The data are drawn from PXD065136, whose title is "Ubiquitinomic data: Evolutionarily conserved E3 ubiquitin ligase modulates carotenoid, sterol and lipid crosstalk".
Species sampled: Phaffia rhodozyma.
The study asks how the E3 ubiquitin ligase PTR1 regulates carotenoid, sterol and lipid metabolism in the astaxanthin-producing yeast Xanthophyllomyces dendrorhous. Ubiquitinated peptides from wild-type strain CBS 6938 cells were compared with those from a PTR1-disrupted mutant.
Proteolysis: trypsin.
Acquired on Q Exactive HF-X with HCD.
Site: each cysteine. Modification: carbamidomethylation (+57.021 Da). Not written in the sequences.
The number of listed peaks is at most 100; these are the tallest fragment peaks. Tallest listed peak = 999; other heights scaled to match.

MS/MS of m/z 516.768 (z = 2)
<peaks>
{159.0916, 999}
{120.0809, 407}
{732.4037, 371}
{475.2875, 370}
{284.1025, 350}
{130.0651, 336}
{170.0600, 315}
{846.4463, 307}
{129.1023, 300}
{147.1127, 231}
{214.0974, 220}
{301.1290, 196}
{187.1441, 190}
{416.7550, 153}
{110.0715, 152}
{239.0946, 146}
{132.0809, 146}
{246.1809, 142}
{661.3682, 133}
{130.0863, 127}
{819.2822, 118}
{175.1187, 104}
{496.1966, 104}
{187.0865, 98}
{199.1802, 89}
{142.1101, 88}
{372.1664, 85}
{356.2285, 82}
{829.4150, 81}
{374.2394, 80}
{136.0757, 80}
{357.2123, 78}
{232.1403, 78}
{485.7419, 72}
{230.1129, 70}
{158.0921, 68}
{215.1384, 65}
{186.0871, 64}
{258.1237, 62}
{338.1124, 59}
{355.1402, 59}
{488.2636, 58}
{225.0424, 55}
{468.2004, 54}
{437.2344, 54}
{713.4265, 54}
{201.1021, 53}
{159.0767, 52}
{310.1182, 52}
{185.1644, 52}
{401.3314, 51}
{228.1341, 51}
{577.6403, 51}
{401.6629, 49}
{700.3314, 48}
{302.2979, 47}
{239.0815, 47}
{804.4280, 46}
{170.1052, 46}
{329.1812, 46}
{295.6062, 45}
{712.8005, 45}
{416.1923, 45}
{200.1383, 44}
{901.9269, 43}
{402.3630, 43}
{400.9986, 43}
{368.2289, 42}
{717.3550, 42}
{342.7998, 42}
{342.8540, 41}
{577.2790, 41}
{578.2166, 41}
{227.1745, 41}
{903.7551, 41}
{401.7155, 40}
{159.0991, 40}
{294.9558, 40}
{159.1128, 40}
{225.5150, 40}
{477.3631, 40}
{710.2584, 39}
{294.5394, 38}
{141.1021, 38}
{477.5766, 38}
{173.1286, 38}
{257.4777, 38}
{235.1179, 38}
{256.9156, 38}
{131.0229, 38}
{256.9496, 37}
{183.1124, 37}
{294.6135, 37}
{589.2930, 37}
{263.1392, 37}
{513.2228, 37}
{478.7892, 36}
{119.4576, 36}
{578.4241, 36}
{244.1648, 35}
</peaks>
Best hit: WNAWTQVK
Estimated probability: 0.99
Close rivals: none
Mods: none; Formula: C49H69N13O12; Calculated mass: 1031.5189 Da; Cleavages seen: 7 of 7; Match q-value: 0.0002; Source protein: Acyl-CoA-binding protein (A0A0F7SH47)
Interpreted peaks: 147.1127 is y1 +K | 246.1809 is y2 +V | 374.2394 is y3 +Q | 475.2875 is y4 +T | 661.3682 is y5 +W | 732.4037 is y6 +A | 846.4463 is y7 +N | 301.1290 is b2 +WN | 372.1664 is b3 +A | 129.1023 is y1-H2O | 130.0863 is y1-NH3 | 356.2285 is y3-H2O | 357.2123 is y3-NH3 | 829.4150 is y7-NH3 | 284.1025 is b2-NH3 | 355.1402 is b3-NH3 | 329.1812 is internal-TQV | 416.1923 is internal-WTQ | 159.0916 is imm. W